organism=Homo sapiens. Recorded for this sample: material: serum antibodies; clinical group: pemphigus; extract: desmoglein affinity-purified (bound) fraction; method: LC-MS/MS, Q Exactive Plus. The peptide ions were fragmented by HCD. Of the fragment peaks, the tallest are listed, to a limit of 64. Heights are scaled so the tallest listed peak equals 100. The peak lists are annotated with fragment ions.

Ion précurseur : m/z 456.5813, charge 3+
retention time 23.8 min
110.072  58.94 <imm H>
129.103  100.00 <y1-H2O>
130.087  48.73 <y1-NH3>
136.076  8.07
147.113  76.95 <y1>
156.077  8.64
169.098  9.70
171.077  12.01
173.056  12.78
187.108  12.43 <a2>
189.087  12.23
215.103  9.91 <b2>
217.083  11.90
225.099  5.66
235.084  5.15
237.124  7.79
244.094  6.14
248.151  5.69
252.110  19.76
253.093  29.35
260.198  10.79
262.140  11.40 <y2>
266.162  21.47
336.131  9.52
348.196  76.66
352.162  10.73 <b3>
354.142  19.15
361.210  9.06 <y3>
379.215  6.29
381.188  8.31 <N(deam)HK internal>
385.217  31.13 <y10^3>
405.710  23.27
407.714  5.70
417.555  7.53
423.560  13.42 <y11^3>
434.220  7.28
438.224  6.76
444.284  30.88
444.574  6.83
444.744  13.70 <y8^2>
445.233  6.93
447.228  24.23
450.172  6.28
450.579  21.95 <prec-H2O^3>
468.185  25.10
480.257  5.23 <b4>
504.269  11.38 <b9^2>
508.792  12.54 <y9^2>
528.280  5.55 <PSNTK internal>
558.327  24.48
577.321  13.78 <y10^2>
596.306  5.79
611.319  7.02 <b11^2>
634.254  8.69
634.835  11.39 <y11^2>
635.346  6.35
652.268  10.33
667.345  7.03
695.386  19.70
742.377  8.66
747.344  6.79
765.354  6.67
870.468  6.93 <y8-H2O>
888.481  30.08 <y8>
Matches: {"VN(deam)HKPSNTKVDK": "firm, 99%"}
PTMs: deamidation on N2; Monoisotopic mass: 1366.7205 Da; Mass error: +1.2 ppm; Explained intensity: 49%